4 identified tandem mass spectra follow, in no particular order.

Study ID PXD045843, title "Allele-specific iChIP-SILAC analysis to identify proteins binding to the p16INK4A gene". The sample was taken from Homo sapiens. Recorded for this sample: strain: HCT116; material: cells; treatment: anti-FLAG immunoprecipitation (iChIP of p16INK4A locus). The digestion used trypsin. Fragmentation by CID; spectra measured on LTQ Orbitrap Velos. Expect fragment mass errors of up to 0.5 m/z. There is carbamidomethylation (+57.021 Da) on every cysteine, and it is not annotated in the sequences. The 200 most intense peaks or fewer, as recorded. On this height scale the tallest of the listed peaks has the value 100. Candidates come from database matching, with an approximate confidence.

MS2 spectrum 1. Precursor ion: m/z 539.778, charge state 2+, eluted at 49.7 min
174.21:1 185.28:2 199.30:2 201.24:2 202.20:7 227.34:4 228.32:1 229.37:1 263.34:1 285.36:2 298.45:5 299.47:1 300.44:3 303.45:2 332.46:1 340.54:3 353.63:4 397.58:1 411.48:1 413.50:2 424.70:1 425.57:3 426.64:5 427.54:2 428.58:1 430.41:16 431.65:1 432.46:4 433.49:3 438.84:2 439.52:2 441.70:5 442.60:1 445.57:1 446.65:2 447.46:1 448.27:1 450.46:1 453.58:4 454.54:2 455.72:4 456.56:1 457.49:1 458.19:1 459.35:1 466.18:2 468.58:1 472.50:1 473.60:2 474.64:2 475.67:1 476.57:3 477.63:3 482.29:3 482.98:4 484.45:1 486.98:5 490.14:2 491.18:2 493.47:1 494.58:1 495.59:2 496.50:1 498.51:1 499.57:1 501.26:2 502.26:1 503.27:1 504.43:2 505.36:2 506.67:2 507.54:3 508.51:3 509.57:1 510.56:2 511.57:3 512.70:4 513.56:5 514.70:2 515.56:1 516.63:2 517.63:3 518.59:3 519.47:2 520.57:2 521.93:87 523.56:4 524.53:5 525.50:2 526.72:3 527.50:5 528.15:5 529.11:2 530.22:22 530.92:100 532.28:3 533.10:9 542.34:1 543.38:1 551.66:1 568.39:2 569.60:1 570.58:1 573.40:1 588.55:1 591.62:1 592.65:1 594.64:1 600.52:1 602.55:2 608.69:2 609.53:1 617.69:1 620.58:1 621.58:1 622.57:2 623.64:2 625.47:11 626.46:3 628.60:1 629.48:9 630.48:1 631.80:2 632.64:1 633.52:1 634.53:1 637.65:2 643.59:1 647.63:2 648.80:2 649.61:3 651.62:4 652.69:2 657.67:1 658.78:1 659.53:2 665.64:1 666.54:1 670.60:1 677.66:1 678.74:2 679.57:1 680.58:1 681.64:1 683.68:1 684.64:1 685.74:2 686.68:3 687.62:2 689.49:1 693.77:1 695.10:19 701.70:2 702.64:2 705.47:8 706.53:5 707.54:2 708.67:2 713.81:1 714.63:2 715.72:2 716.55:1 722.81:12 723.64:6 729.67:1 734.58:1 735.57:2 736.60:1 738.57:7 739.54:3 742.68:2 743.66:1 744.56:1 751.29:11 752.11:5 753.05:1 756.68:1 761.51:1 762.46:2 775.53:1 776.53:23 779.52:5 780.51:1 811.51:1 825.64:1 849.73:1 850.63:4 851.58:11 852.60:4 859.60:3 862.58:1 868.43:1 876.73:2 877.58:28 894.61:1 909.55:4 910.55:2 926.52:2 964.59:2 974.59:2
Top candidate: NSTFSEIFK[+6.0201], 0.98
Interpreted peaks:
- y5, 629.48
- y6, 776.53
- y7, 877.58
- b2, 202.20
- b7, 779.52
- y7-H2O, 859.60
- y7-H2O++, 430.41
- b2-NH3, 185.28
- b8-NH3, 909.55
- p-H2O++, 530.92
- y5 M+1, 630.48
- b7 M+1, 780.51
- b8-NH3 M+1, 910.55

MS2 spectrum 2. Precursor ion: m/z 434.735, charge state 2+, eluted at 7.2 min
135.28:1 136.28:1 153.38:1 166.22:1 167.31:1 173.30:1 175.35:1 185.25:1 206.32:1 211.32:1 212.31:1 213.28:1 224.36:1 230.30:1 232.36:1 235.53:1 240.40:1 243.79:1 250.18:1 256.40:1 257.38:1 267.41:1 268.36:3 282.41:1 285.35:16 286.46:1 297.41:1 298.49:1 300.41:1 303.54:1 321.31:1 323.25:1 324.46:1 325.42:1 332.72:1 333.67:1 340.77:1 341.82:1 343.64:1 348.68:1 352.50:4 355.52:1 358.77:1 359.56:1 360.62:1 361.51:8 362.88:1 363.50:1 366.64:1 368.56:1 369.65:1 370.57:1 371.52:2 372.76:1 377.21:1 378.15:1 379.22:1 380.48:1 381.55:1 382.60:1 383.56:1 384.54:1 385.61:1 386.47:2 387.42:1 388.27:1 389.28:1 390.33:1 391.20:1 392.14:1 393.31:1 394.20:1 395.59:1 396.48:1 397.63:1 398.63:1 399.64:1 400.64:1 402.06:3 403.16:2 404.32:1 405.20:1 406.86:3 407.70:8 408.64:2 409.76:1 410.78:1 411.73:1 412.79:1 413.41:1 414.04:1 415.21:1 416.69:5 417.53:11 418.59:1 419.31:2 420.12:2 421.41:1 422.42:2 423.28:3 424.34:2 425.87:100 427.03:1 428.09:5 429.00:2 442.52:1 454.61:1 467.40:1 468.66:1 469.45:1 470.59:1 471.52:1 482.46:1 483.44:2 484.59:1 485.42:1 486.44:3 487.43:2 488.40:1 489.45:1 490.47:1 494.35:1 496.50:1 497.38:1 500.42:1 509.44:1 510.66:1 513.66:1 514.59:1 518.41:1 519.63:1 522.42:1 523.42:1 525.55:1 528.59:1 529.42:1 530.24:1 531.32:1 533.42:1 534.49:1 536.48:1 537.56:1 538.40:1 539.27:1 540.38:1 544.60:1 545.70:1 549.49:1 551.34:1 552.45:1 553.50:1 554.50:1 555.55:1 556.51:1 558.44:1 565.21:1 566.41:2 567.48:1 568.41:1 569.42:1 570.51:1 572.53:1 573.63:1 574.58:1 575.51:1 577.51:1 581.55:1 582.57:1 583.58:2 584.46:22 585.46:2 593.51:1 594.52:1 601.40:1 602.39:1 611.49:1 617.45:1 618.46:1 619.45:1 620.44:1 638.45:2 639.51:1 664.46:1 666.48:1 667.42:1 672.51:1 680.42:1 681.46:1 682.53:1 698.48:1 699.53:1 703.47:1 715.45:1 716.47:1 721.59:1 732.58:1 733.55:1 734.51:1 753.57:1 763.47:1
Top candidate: FHTVSGSK[+6.0201], 0.95
Interpreted peaks:
- y5, 483.44
- y6, 584.46
- y7++, 361.51
- b2, 285.35
- y6-H2O, 566.41
- p-H2O++, 425.87
- y5 M+1, 484.59
- y6-H2O M+1, 567.48
- y6 M+1, 585.46

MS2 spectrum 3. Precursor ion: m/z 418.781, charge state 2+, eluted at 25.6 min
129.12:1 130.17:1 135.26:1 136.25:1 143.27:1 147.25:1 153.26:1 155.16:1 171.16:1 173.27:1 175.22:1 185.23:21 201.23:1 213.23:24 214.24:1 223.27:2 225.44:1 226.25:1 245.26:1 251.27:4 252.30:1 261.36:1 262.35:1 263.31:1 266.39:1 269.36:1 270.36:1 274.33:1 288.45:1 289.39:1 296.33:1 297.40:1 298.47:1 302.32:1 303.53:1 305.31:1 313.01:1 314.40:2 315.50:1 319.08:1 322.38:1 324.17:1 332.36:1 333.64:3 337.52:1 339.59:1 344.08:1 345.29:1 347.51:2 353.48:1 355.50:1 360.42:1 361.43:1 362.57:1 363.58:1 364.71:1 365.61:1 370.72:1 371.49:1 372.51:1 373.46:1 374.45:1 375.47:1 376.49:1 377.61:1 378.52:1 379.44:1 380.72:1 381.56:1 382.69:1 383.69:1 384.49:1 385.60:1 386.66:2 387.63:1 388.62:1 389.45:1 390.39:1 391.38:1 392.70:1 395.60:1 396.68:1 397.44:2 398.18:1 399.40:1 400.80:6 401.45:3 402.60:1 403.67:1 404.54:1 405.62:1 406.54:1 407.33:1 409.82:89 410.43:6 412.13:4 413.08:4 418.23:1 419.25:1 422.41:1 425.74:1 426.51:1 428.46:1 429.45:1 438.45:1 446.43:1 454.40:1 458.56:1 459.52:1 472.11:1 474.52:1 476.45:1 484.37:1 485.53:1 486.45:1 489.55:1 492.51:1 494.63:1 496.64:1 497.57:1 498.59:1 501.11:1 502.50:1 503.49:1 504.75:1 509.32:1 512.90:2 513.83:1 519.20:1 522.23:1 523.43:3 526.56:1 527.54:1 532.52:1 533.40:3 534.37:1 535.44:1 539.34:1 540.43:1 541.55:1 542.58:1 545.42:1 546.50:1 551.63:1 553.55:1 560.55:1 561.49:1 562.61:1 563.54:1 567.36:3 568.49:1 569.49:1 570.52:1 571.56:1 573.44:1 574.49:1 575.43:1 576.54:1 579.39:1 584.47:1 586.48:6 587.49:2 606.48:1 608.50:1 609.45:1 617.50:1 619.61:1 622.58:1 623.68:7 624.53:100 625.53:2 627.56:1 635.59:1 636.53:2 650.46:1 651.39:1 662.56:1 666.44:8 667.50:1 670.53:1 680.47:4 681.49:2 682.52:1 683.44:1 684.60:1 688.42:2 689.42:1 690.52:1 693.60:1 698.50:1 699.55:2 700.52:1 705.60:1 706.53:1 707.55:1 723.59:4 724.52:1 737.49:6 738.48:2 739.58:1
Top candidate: LVTTGVLK[+6.0201], 0.90
Interpreted peaks:
- y5, 523.43
- y6, 624.53
- y7, 723.59
- b2, 213.23
- b7-H2O, 666.44
- a2, 185.23
- p-H2O++, 409.82
- y6 M+1, 625.53
- b7-H2O M+1, 667.50
- y7 M+1, 724.52

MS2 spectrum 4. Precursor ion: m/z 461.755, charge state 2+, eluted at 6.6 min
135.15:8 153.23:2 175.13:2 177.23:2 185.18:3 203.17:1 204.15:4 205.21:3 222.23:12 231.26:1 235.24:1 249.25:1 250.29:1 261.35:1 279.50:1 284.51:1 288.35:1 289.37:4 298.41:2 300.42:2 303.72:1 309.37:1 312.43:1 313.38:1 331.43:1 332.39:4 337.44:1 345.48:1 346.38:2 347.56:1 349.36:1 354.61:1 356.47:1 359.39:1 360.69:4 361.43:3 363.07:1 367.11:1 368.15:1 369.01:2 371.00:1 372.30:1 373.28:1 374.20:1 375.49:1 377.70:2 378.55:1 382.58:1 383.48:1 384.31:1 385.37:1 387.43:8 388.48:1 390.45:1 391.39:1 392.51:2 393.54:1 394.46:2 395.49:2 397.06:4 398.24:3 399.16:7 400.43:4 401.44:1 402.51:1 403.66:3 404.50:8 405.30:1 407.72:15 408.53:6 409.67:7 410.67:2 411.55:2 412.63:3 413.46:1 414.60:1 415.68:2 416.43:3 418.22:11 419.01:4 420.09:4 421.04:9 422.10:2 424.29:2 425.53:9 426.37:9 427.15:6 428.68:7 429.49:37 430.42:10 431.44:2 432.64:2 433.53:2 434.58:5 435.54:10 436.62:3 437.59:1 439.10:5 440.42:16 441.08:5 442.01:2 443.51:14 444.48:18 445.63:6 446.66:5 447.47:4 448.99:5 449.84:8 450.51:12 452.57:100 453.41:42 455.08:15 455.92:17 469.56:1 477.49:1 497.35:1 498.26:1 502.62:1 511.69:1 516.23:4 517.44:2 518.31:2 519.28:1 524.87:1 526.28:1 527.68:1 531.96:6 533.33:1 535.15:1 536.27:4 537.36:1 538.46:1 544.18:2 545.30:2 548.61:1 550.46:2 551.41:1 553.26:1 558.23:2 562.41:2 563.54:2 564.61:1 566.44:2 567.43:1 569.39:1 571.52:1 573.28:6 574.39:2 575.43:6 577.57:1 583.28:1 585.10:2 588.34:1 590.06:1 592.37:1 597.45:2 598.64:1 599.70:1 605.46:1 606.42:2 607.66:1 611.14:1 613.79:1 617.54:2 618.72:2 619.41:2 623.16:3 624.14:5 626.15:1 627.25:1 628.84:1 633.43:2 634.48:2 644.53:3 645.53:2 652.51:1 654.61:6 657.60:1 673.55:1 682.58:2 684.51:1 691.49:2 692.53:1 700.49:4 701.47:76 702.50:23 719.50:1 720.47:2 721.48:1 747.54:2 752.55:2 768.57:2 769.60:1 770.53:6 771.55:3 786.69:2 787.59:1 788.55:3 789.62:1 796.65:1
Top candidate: SK[+6.0201]GQESFK[+6.0201], 0.99
Interpreted peaks:
- y3, 387.43
- y5, 644.53
- y6, 701.47
- y7++, 418.22
- b2, 222.23
- b5, 536.27
- b7, 770.53
- y1-H2O, 135.15
- b5-H2O, 518.31
- b6-NH3, 606.42
- p-H2O++, 452.57
- y3 M+1, 388.48
- b5-H2O M+1, 519.28
- b5 M+1, 537.36
- y6 M+1, 702.50
- b7 M+1, 771.55